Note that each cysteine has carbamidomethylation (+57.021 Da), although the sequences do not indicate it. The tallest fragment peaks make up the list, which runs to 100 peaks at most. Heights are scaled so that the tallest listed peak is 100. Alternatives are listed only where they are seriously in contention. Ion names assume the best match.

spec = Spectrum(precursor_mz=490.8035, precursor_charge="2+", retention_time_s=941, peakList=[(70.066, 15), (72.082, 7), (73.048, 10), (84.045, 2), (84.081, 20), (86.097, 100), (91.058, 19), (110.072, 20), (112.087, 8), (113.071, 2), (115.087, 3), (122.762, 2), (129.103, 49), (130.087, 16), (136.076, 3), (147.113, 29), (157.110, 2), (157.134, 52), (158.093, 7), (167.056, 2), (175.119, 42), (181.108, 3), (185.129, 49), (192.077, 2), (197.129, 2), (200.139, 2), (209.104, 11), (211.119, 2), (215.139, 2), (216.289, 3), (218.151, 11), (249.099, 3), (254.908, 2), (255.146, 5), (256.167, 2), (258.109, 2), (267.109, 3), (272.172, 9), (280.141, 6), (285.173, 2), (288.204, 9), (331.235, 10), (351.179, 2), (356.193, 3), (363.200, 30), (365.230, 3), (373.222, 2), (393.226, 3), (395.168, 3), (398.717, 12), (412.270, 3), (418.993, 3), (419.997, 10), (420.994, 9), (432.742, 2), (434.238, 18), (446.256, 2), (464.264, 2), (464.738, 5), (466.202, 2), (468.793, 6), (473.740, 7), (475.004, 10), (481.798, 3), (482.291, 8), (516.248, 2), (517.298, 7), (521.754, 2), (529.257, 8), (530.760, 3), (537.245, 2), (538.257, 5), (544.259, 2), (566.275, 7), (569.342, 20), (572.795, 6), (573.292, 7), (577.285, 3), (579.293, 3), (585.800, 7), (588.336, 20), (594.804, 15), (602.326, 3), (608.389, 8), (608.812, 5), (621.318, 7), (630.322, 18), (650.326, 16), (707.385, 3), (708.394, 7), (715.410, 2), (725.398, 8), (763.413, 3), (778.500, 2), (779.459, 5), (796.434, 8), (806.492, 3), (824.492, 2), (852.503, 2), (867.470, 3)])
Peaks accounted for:
- 175.119: y1
- 373.222: y3
- 569.342: y5
- 285.173: y5²⁺
- 185.129: b2
- 256.167: b3
- 412.270: b4
- 608.389: b6
- 806.492: b8
- 157.110: y1-H2O
- 158.093: y1-NH3
- 356.193: y3-NH3
- 779.459: y7-NH3
- 157.134: a2
- 778.500: a8
- 481.798: parent-H2O²⁺
- 482.291: parent-NH3²⁺
- 70.066: imm P
- 72.082: imm V
- 86.097: imm L/I
- 112.087: imm R-NH3
Top candidate: ALARPVPTR (confidence 95%)
Calculated monoisotopic mass: 979.5927 Da | Error: -0.3 ppm | Backbone bonds with an ion: 5 of 8 | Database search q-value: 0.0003 | From protein: Cytochrome P450 (FRAAL4206, Q0RI24)
Probable co-eluting peptide: IAAHAADLAK (2+), giving y1 147.113, y2 218.151, y3 331.235, b4 393.226, b5 464.264, y5 517.298, y6 588.336, b7 650.326, y7 725.398, b8 763.413, y8 796.434, y9 867.470

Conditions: organism=Frankia alni ACN14a. Sample details: strain: ACN14a. Digestion was done with trypsin. Instrument of acquisition: Q Exactive.